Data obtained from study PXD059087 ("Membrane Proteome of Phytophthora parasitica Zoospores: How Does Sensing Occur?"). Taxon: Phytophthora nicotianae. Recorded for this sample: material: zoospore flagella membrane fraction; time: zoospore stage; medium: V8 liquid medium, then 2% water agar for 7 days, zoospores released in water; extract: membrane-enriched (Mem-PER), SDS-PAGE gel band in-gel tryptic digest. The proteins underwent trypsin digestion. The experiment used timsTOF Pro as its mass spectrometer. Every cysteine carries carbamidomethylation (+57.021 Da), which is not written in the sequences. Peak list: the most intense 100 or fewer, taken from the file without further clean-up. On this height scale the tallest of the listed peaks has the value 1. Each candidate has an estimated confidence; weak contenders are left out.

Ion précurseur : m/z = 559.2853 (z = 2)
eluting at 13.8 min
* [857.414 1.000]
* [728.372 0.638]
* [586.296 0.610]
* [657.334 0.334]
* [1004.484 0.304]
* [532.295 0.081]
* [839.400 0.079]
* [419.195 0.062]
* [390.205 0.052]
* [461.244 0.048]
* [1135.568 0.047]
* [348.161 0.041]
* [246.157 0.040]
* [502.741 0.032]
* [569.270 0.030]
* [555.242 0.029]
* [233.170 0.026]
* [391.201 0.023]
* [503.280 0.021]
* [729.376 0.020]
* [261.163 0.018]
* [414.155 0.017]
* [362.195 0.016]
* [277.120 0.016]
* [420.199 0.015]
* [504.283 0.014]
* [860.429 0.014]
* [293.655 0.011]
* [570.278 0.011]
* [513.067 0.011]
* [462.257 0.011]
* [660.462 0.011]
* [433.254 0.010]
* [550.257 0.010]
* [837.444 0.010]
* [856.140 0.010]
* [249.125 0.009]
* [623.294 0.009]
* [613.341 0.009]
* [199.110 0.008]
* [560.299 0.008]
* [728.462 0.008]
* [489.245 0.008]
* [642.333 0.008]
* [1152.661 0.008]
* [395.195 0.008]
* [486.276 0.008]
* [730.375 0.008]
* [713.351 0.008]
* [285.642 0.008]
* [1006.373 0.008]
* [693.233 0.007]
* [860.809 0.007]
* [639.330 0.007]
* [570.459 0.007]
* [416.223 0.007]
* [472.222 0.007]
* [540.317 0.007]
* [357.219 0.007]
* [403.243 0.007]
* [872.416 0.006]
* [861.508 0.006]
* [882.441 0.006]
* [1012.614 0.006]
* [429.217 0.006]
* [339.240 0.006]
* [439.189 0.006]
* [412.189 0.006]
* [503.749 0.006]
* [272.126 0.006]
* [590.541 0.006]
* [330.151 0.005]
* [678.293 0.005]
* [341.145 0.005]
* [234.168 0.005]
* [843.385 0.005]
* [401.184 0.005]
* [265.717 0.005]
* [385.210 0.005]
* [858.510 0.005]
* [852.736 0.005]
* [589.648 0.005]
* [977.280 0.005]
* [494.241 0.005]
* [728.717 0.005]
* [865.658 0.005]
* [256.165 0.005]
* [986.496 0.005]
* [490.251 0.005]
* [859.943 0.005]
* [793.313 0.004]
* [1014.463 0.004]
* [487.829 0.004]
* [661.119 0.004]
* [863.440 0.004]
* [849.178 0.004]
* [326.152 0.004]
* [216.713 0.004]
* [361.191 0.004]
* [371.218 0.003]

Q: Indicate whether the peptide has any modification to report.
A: No, none to report.

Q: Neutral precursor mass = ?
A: 1116.556 Da [(m/z − 1.00728) × 2].

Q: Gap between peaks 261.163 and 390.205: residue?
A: They sit 129.042 apart, and that matches glutamate (E) (residue mass 129.043).

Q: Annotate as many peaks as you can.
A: 246.157 y2 | 249.125 FE-CO internal | 261.163 b2 | 272.126 EAA internal | 277.120 FE internal | 293.655 y5++ | 341.145 PQD internal | 390.205 b3 | 419.195 FEAA internal | 420.199 FEAA internal M+1 | 461.244 b4 | 472.222 y4-NH3 | 489.245 y4 | 490.251 y4 M+1 | 502.741 y9++ | 569.270 y5-NH3 | 570.278 y5-NH3 M+1 | 586.296 y5 | 639.330 y6-H2O | 657.334 y6 | 728.372 y7 | 729.376 y7 M+1 | 730.375 y7 M+2 | 839.400 y8-H2O | 857.414 y8 | 872.416 b8 | 1004.484 y9

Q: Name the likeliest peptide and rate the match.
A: IFEAAPQDAR (confident)

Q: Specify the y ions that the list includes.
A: y2, y4, y5, y6, y7, y8 and y9.

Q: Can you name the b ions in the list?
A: b2, b3, b4 and b8.

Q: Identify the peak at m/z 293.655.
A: m/z 293.655: y5++, the last 5 residues (PQDAR), charge 2+.